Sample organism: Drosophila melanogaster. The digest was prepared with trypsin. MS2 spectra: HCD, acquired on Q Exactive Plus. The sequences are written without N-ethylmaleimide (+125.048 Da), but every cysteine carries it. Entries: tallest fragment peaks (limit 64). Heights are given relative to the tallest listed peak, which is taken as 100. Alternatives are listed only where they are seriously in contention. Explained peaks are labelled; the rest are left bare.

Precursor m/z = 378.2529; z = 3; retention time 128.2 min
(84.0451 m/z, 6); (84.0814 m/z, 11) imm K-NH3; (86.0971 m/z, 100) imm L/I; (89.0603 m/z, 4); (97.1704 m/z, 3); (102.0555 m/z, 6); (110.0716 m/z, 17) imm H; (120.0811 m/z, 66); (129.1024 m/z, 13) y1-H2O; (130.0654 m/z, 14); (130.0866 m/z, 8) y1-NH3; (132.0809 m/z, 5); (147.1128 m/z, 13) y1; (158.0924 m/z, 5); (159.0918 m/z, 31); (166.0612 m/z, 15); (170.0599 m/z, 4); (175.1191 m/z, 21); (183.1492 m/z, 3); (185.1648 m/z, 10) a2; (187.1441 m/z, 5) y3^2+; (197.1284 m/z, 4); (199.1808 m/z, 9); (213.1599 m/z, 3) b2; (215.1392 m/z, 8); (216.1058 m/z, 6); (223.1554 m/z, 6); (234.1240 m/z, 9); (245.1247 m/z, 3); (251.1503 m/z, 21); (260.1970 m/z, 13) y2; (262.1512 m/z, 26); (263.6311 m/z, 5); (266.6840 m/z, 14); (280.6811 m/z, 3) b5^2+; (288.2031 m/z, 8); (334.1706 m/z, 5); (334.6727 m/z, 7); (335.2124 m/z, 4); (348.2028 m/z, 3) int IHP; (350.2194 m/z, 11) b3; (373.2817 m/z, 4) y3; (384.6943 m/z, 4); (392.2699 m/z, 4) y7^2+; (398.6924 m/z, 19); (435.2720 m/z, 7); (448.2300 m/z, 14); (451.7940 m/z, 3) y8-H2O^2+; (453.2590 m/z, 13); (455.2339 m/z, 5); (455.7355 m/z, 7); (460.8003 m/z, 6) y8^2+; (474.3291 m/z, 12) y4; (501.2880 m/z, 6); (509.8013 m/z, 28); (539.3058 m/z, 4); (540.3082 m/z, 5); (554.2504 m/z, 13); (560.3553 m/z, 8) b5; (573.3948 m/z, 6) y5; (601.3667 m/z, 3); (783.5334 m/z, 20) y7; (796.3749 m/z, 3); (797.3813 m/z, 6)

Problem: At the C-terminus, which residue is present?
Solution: K = lysine.

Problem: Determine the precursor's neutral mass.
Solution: 1131.737 Da, from (m/z − 1.00728) × 3.

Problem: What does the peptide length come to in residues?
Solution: Residue count: 10.

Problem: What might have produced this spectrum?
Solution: VIHPLVTILK [high]

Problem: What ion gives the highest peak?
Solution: m/z 86.0971 is imm L/I: the immonium ion of leucine or isoleucine.